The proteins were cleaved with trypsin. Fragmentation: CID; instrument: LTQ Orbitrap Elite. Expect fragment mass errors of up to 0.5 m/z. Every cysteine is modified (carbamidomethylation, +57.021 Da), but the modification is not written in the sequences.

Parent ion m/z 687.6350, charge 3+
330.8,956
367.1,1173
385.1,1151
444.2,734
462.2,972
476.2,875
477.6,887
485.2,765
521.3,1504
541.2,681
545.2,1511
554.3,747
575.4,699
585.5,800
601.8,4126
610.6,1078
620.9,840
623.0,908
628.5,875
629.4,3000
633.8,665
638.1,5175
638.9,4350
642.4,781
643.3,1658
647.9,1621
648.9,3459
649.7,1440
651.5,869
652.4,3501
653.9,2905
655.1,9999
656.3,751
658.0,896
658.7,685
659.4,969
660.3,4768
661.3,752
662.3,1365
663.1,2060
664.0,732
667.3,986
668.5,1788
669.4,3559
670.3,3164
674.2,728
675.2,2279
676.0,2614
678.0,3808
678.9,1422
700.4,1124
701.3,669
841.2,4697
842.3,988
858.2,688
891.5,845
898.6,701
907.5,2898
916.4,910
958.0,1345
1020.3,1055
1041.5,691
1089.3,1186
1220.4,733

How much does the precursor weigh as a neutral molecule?
2059.883 Da, calculated as (m/z − 1.00728) × 3.

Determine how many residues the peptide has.
18 residues long.

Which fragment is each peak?
330.8 (y6++); 476.2 (y4); 521.3 (y9++); 545.2 (b10-H2O++ or y5-H2O); 554.3 (b10++); 601.8 (b11-H2O++); 610.6 (b11++); 642.4 (y6-H2O); 643.3 (y6-NH3); 651.5 (y12-H3PO4++); 652.4 (b12-H3PO4++); 655.1 (precursor-H3PO4+++); 660.3 (y6); 661.3 (y6 M+1); 662.3 (b6); 700.4 (y12++); 841.2 (y7); 842.3 (y7 M+1); 891.5 (b8); 898.6 (b16-H2O++); 907.5 (b16++ or y16-H2O++); 916.4 (y16++); 958.0 (b17++); 1020.3 (b9); 1041.5 (y9); 1220.4 (b11)

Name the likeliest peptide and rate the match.
1. TQSESETQESLT[+79.9663]PSEVTK	95%
2. TQSESETQES[+79.9663]LTPSEVTK	5%
Too few site-determining ions to place the modification firmly.

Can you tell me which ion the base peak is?
You are looking at precursor-H3PO4+++ at m/z 655.1, which corresponds to the whole peptide after loss of phosphoric acid.